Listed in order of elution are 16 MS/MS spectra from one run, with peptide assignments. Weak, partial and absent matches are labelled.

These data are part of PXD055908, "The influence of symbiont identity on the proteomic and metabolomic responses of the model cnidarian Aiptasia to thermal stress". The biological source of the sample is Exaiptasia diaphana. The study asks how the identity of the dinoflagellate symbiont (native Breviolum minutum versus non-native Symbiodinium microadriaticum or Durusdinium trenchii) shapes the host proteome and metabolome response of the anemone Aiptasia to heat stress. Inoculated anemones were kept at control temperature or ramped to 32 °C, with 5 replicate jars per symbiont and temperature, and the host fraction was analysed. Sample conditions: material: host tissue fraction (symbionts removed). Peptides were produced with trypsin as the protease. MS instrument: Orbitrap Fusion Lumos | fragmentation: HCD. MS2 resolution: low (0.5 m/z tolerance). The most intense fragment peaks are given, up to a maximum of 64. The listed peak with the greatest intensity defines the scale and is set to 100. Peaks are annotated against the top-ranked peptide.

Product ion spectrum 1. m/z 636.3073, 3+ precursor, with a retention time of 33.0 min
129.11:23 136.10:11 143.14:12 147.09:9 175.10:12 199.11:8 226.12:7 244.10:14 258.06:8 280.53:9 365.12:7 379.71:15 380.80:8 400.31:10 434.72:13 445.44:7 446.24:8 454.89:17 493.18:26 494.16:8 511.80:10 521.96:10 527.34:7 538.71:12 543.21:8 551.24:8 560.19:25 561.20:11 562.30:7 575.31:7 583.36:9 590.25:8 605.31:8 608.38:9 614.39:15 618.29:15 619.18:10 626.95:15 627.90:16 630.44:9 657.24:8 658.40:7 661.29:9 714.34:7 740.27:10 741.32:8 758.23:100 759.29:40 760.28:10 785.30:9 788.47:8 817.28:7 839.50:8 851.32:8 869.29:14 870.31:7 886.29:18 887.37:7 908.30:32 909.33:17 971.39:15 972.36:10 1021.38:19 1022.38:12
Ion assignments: 175.10 is y1, 560.19 is y4, 280.53 is y4^2, 661.29 is y5, 758.23 is y6, 379.71 is y6^2, 886.29 is y7, 365.12 is b3, 493.18 is b4, 590.25 is b5, 851.32 is b7, 908.30 is b8, 454.89 is b8^2, 1021.38 is b9, 575.31 is b10^2, 740.27 is y6-H2O, 869.29 is y7-NH3, 630.44 is precursor-H2O^3, 494.16 is b4 M+1, 561.20 is y4 M+1, 759.29 is y6 M+1, 870.31 is y7-NH3 M+1, 887.37 is y7 M+1, 909.33 is b8 M+1, 1022.38 is b9 M+1
Possible peptides: {"GH[+57.0215]LQPC[+57.0215]TGIQPTPQC[+57.0215]R": 0.45, "[+57.0215]-GHLQPC[+57.0215]TGIQPTPQC[+57.0215]R": 0.30, "anything else": 0.25}
Positional isomers that this scan does not fully resolve.

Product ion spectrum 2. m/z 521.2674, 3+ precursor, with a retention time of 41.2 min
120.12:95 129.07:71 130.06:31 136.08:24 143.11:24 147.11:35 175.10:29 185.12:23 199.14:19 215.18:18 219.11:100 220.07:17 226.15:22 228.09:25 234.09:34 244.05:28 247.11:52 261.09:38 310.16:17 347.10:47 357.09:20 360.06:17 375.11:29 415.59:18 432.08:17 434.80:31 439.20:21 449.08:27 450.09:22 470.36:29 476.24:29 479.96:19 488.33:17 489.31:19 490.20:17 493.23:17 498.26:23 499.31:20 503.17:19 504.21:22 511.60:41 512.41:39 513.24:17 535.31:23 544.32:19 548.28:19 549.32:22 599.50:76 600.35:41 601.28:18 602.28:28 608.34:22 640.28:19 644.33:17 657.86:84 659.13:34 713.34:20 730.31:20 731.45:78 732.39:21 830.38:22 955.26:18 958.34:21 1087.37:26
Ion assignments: 147.11 is y1, 261.09 is y2, 360.06 is y3, 347.10 is y6^2, 830.38 is y7, 415.59 is y7^2, 958.34 is y9, 479.96 is y9^2, 1087.37 is y10, 544.32 is y10^2, 608.34 is y11^2, 657.86 is y12^2, 439.20 is y12^3, 731.45 is y13^2, 247.11 is b2, 434.80 is b8^2, 129.07 is y1-H2O, 244.05 is y2-NH3, 713.34 is b7-H2O, 219.11 is a2, 120.12 is immonium F
Possible peptides: {"VFVQEGAHDAFVNK picked at isotope +1": 0.99}

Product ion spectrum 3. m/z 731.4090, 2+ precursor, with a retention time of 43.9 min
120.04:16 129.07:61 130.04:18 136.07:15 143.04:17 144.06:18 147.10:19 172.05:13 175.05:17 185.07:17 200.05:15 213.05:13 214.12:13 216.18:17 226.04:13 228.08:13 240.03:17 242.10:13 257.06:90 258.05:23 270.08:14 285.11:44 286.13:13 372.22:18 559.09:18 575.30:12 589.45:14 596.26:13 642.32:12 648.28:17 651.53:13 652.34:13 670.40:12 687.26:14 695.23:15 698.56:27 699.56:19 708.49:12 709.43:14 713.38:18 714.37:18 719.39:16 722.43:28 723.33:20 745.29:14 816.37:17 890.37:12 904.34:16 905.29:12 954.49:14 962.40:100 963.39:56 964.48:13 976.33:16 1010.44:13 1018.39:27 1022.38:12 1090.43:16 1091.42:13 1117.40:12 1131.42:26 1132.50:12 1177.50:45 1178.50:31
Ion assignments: 147.10 is y1, 596.26 is y5, 695.23 is y6, 962.40 is y9, 1090.43 is y10, 1177.50 is y11, 589.45 is y11^2, 172.05 is b1, 285.11 is b2, 372.22 is b3, 129.07 is y1-H2O, 144.06 is a1, 257.06 is a2, 722.43 is precursor-H2O^2, 120.04 is immonium F, 963.39 is y9 M+1, 1091.42 is y10 M+1, 1178.50 is y11 M+1
Possible peptides: {"[+57.0215]-NISKPGLVSSFQK": 0.85, "anything else": 0.15}

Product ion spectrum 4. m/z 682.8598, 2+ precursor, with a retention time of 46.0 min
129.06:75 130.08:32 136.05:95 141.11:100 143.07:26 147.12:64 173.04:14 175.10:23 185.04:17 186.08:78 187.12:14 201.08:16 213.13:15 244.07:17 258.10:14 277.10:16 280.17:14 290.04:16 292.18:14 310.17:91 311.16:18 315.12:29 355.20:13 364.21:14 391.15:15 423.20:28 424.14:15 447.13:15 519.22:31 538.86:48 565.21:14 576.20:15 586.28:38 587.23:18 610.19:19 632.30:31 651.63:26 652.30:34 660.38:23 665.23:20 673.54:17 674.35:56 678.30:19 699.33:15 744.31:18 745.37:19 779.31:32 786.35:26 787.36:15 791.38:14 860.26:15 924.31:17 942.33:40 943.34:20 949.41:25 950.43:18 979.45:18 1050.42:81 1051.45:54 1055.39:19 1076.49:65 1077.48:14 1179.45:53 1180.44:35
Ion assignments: 147.12 is y1, 310.17 is y2, 423.20 is y3, 586.28 is y4, 699.33 is y5, 786.35 is y6, 949.41 is y7, 1050.42 is y8, 1179.45 is y9, 186.08 is b1, 315.12 is b2, 779.31 is b6, 942.33 is b7, 1055.39 is b8, 129.06 is y1-H2O, 292.18 is y2-H2O, 924.31 is b7-H2O, 136.05 is immonium Y, 587.23 is y4 M+1, 787.36 is y6 M+1, 943.34 is b7 M+1, 950.43 is y7 M+1, 1051.45 is y8 M+1, 1180.44 is y9 M+1
Possible peptides: {"[+57.0215]-KETYSIYIYK": 0.50, "K[+57.0215]ETYSIYIYK": 0.35, "anything else": 0.15}
Positional isomers that this scan does not fully resolve.

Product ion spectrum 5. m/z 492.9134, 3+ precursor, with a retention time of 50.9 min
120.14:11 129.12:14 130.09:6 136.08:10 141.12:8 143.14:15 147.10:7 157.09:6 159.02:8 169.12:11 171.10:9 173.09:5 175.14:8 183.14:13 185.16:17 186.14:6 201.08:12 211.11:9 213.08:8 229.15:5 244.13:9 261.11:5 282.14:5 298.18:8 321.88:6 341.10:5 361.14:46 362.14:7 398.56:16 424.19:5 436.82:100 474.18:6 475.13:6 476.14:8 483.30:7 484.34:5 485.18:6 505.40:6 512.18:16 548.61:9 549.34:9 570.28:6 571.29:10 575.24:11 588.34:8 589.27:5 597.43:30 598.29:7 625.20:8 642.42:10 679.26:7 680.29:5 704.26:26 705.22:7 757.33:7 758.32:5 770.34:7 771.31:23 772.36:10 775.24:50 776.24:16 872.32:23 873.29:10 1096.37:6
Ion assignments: 175.14 is y1, 485.18 is y3, 679.26 is y4, 505.40 is y7^2, 1096.37 is y8, 548.61 is y8^2, 597.43 is y9^2, 398.56 is y9^3, 171.10 is b2, 570.28 is b10^2, 157.09 is y1-H2O, 588.34 is y9-H2O^2, 143.14 is a2, 120.14 is immonium F, 136.08 is immonium Y
Possible peptides: {"GLLPSNTDH[+57.0215]FYR": 0.60, "anything else": 0.40}

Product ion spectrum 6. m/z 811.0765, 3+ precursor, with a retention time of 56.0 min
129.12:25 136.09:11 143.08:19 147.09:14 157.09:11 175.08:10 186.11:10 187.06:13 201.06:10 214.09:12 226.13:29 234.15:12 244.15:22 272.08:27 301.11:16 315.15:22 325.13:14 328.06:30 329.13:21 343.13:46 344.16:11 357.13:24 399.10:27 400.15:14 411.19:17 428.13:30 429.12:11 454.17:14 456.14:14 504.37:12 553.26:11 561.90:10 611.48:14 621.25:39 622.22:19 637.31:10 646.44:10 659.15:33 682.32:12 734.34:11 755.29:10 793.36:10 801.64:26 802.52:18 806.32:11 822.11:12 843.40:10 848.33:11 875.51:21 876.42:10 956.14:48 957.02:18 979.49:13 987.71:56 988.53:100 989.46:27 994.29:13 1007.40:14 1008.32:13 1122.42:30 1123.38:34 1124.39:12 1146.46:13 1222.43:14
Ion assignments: 147.09 is y1, 234.15 is y2, 988.53 is y9, 1146.46 is y11, 875.51 is y16^2, 987.71 is y18^2, 659.15 is y18^3, 157.09 is b2, 272.08 is b3, 343.13 is b4, 456.14 is b5, 553.26 is b6, 244.15 is a3, 428.13 is a5, 129.12 is a2 or y1-H2O, 315.15 is y3-H2O or a4, 325.13 is b4-H2O or y6^2, 989.46 is y9 M+1
Possible peptides: {"VGDAIPQVEVM[+15.9949]EGTPKDTVDVSK picked at isotope +1": 0.99}

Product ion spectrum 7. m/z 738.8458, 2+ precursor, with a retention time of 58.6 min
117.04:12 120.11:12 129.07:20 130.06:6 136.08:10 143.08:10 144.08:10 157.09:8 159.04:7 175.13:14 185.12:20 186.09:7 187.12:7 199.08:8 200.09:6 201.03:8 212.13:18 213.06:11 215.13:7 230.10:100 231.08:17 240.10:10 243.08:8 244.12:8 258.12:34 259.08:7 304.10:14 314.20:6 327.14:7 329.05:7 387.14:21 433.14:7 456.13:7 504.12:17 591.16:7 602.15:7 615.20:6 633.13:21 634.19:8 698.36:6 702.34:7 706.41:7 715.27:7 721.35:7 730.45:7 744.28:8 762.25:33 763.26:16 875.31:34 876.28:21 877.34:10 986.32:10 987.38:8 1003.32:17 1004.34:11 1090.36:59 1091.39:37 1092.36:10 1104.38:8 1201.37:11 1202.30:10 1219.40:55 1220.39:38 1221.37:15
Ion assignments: 175.13 is y1, 304.10 is y2, 433.14 is y3, 504.12 is y4, 633.13 is y5, 762.25 is y6, 875.31 is y7, 1003.32 is y8, 1090.36 is y9, 1219.40 is y10, 258.12 is b2, 387.14 is b3, 602.15 is b5, 715.27 is b6, 157.09 is y1-H2O, 615.20 is y5-H2O, 744.28 is y6-H2O, 986.32 is y8-NH3, 1201.37 is y10-H2O, 240.10 is b2-H2O, 456.13 is b4-H2O, 698.36 is b6-NH3, 117.04 is a1, 230.10 is a2, 634.19 is y5 M+1, 763.26 is y6 M+1, 876.28 is y7 M+1, 987.38 is y8-NH3 M+1, 1004.34 is y8 M+1, 1091.39 is y9 M+1, 1202.30 is y10-H2O M+1, 1220.39 is y10 M+1
Possible peptides: {"[+57.0215]-SLESQLEEAEER": 0.55, "anything else": 0.45}

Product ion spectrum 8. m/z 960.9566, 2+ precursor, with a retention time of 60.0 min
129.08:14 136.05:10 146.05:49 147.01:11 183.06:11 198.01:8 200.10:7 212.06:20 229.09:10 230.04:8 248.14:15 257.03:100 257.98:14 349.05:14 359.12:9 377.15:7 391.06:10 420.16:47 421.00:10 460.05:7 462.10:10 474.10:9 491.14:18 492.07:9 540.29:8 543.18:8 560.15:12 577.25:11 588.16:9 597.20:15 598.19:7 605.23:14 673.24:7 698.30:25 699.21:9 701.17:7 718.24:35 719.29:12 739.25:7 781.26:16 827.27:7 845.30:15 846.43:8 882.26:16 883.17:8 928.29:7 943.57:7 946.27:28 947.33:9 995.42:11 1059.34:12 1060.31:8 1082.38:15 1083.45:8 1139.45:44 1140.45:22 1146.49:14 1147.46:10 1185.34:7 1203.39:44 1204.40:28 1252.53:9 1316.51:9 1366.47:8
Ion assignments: 147.01 is y1, 248.14 is y2, 377.15 is y3, 540.29 is y4, 597.20 is y5, 698.30 is y6, 845.30 is y7, 946.27 is y8, 1059.34 is y9, 1146.49 is y10, 1203.39 is y11, 1316.51 is y12, 129.08 is b1, 257.03 is b2, 420.16 is b3, 491.14 is b4, 605.23 is b5, 718.24 is b6, 359.12 is y3-H2O, 827.27 is y7-H2O, 928.29 is y8-H2O, 1185.34 is y11-H2O, 474.10 is b4-NH3, 588.16 is b5-NH3, 701.17 is b6-NH3, 229.09 is a2, 577.25 is a5, 136.05 is immonium Y, 421.00 is b3 M+1, 598.19 is y5 M+1, 699.21 is y6 M+1, 719.29 is b6 M+1, 846.43 is y7 M+1, 947.33 is y8 M+1, 1060.31 is y9 M+1, 1147.46 is y10 M+1, 1204.40 is y11 M+1
Possible peptides: {"[+57.0215]-AQYANLGSLTM[+15.9949]TGYETK": 0.80, "anything else": 0.20}

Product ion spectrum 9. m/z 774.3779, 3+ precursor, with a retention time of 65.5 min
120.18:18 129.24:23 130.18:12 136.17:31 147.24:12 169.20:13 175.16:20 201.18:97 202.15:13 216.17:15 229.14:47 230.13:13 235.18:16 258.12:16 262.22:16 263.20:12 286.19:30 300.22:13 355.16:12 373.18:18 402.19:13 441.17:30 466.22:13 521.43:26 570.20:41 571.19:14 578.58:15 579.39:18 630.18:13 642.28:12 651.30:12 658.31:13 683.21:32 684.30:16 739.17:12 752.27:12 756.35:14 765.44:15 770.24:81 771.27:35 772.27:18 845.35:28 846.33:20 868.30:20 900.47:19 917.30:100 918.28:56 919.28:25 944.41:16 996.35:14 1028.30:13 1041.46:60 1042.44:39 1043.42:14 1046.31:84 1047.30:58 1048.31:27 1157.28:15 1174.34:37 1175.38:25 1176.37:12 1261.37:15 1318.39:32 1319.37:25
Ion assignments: 147.24 is y1, 216.17 is y3^2, 845.35 is y8, 944.41 is y9, 1041.46 is y10, 521.43 is y10^2, 642.28 is y12^2, 752.27 is b7, 120.18 is immonium F, 136.17 is immonium Y, 1042.44 is y10 M+1
Possible peptides: {"YGESEADTIAELPVGTANAHFK picked at isotope +1": 0.85, "anything else": 0.15}

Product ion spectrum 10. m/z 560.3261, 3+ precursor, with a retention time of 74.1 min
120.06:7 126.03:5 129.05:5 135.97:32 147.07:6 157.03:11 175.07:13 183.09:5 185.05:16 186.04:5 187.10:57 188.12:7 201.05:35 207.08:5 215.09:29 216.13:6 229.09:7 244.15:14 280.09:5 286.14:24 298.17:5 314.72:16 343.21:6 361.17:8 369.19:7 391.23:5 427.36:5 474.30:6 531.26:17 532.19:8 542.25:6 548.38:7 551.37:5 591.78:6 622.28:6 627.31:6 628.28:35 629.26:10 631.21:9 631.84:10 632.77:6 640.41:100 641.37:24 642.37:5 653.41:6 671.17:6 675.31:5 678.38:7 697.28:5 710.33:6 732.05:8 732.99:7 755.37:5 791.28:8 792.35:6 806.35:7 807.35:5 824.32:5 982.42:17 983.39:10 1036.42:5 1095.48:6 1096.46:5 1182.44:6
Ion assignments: 147.07 is y1, 244.15 is y2, 391.23 is y3, 824.32 is y7, 982.42 is y9, 1095.48 is y10, 548.38 is y10^2, 591.78 is y11^2, 640.41 is y12^2, 215.09 is b2, 286.14 is b3, 129.05 is y1-H2O, 806.35 is y7-H2O, 678.38 is b7-H2O, 187.10 is a2, 631.84 is y12-NH3^2 or y12-H2O^2, 120.06 is immonium F, 983.39 is y9 M+1, 1096.46 is y10 M+1
Possible peptides: {"TLAIPSIGTGTFKFPK picked at isotope +1": 0.99}

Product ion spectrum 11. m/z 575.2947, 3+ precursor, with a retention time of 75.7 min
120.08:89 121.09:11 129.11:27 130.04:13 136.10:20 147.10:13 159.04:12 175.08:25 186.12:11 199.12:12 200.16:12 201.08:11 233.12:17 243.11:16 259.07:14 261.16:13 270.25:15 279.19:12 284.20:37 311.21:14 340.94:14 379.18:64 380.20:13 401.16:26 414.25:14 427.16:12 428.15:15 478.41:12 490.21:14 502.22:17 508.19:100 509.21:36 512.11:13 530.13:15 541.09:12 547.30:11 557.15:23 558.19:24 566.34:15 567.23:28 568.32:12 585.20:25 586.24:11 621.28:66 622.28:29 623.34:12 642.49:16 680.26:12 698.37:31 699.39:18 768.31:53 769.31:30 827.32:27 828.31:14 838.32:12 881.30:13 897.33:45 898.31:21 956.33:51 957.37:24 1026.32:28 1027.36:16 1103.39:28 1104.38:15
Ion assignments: 175.08 is y1, 379.18 is y3, 508.19 is y4, 621.28 is y5, 311.21 is y5^2, 768.31 is y6, 897.33 is y7, 1026.32 is y8, 186.12 is b1, 401.16 is b3, 585.20 is b5, 698.37 is b6, 827.32 is b7, 414.25 is b7^2, 956.33 is b8, 1103.39 is b9, 567.23 is b5-H2O, 680.26 is b6-H2O, 259.07 is a2, 120.08 is immonium F, 380.20 is y3 M+1, 509.21 is y4 M+1, 568.32 is b5-H2O M+1, 586.24 is b5 M+1, 622.28 is y5 M+1, 699.39 is b6 M+1, 769.31 is y6 M+1, 828.31 is b7 M+1, 898.31 is y7 M+1, 957.37 is b8 M+1, 1027.36 is y8 M+1, 1104.38 is b9 M+1
Possible peptides: {"[+57.0215]-KTNPSLEEFIEGFR": 0.70, "K[+57.0215]TNPSLEEFIEGFR": 0.15, "anything else": 0.15}
Positional isomers that this scan does not fully resolve.

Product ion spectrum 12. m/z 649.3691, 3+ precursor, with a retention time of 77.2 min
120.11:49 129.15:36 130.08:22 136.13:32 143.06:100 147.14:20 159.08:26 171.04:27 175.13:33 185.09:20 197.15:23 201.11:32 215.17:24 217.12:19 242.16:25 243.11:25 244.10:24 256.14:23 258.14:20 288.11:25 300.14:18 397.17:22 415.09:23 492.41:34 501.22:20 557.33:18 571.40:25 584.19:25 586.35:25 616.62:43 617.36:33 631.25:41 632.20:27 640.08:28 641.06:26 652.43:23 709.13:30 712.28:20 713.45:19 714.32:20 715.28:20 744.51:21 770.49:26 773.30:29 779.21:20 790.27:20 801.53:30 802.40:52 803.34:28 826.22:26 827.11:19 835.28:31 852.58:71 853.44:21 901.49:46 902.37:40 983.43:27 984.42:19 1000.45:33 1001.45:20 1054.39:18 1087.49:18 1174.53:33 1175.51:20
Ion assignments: 147.14 is y1, 616.62 is y5, 715.28 is y6, 802.40 is y7, 901.49 is y8, 1000.45 is y9, 1087.49 is y10, 1174.53 is y11, 652.43 is y12^2, 709.13 is y13^2, 744.51 is y14^2, 852.58 is y16^2, 143.06 is b2, 242.16 is b3, 779.21 is b16^2, 258.14 is y2-NH3, 770.49 is b16-H2O^2, 803.34 is y7 M+1, 1001.45 is y9 M+1, 1175.51 is y11 M+1
Possible peptides: {"AAVTDALESSVVSVDLLKK picked at isotope +1": 0.99}

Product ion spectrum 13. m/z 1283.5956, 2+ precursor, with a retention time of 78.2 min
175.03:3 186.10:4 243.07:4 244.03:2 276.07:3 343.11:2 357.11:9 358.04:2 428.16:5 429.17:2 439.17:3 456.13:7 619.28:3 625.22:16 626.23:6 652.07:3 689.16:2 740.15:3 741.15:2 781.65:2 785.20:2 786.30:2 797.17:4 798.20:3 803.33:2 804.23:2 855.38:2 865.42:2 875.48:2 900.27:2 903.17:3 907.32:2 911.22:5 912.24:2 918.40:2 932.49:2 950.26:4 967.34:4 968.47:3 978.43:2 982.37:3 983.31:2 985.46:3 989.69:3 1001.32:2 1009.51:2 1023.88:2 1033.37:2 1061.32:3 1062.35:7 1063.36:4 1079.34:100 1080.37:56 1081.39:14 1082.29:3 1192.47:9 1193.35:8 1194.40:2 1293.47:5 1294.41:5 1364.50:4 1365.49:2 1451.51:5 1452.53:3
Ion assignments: 175.03 is y1, 276.07 is y2, 625.22 is y4, 740.15 is y5, 797.17 is y6, 911.22 is y7, 982.37 is y8, 1079.34 is y9, 1192.47 is y10, 1293.47 is y11, 1364.50 is y12, 1451.51 is y13, 243.07 is b2, 357.11 is b3, 456.13 is b4, 619.28 is b5, 967.34 is b8, 1061.32 is y9-H2O, 1062.35 is y9-NH3, 689.16 is b6-NH3, 803.33 is b7-NH3, 950.26 is b8-NH3, 428.16 is a4, 358.04 is b3 M+1, 626.23 is y4 M+1, 798.20 is y6 M+1, 912.24 is y7 M+1, 968.47 is b8 M+1, 1063.36 is y9-NH3 M+1, 1080.37 is y9 M+1, 1193.35 is y10 M+1, 1294.41 is y11 M+1, 1365.49 is y12 M+1, 1452.53 is y13 M+1
Possible peptides: {"IENVYSNM[+15.9949]FSATIPANGDWYTR picked at isotope +1": 0.98}

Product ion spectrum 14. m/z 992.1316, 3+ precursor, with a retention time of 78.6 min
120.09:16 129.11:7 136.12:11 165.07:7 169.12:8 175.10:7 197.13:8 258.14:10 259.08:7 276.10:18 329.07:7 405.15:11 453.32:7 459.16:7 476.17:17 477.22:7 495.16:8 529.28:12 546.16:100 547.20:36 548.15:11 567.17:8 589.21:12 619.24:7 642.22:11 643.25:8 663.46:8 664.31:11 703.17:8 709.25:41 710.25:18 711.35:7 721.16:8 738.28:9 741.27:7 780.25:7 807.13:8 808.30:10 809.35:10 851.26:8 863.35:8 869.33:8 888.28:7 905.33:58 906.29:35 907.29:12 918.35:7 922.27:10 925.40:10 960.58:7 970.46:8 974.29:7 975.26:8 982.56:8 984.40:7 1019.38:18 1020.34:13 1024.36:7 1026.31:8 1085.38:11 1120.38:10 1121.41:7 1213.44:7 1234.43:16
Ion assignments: 175.10 is y1, 546.16 is y4, 709.25 is y5, 808.30 is y6, 905.33 is y7, 453.32 is y7^2, 1019.38 is y8, 1120.38 is y9, 1234.43 is y10, 276.10 is b2, 405.15 is b3, 476.17 is b4, 589.21 is b5, 703.17 is b6, 863.35 is b7, 1026.31 is b8, 888.28 is y7-NH3, 258.14 is b2-H2O, 459.16 is b4-NH3, 120.09 is immonium F, 136.12 is immonium Y, 477.22 is b4 M+1, 547.20 is y4 M+1, 710.25 is y5 M+1, 906.29 is y7 M+1, 1020.34 is y8 M+1, 1121.41 is y9 M+1
Possible peptides: {"FQEAINC[+57.0215]YTQAIALDNTNPVYPC[+57.0215]NR picked at isotope +2": 0.99}

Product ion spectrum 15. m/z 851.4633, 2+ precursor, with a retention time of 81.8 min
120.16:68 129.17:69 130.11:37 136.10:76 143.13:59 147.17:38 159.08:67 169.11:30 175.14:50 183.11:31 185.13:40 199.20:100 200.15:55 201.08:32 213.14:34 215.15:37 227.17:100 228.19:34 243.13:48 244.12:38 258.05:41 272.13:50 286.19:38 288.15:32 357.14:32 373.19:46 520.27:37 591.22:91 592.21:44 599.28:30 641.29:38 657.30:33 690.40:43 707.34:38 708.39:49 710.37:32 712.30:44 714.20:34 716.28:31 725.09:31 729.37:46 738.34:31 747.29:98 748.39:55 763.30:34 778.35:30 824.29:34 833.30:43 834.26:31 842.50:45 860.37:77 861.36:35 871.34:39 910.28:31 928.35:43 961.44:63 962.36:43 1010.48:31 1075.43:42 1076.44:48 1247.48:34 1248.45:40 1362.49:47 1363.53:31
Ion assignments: 175.14 is y1, 272.13 is y2, 373.19 is y3, 520.27 is y4, 591.22 is y5, 690.40 is y6, 747.29 is y7, 860.37 is y8, 961.44 is y9, 1075.43 is y10, 1247.48 is y12, 1362.49 is y13, 738.34 is y14^2, 227.17 is b2, 199.20 is a2, 842.50 is precursor-H2O^2, 120.16 is immonium F, 592.21 is y5 M+1, 748.39 is y7 M+1, 861.36 is y8 M+1, 962.36 is y9 M+1, 1363.53 is y13 M+1
Possible peptides: {"LLLN[+0.9840]GDNTLGVAFTPR": 0.85, "LLLNGDN[+0.9840]TLGVAFTPR": 0.10}
Positional isomers that this scan does not fully resolve.

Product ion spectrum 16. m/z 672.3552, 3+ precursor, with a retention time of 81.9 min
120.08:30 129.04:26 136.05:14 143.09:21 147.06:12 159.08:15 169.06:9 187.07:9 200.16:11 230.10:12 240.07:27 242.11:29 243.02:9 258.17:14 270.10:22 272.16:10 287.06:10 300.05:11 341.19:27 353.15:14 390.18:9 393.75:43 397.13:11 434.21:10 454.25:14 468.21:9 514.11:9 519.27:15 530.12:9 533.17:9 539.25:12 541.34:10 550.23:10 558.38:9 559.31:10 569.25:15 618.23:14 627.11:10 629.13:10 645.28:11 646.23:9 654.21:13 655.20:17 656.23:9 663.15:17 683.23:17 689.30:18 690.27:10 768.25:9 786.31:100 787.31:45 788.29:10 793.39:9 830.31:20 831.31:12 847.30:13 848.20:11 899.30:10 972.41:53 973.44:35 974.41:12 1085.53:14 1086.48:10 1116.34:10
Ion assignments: 147.06 is y1, 390.18 is y4, 519.27 is y5, 618.23 is y6, 689.30 is y7, 786.31 is y8, 393.75 is y8^2, 270.10 is b2, 341.19 is b3, 454.25 is b4, 569.25 is b5, 683.23 is b6, 830.31 is b7, 129.04 is y1-H2O, 230.10 is y2-H2O, 143.09 is a1, 242.11 is a2, 120.08 is immonium F, 690.27 is y7 M+1, 787.31 is y8 M+1, 831.31 is b7 M+1
Possible peptides: {"[+57.0215]-LVAIDNFGNDLPAVEAATK": 0.70, "anything else": 0.30}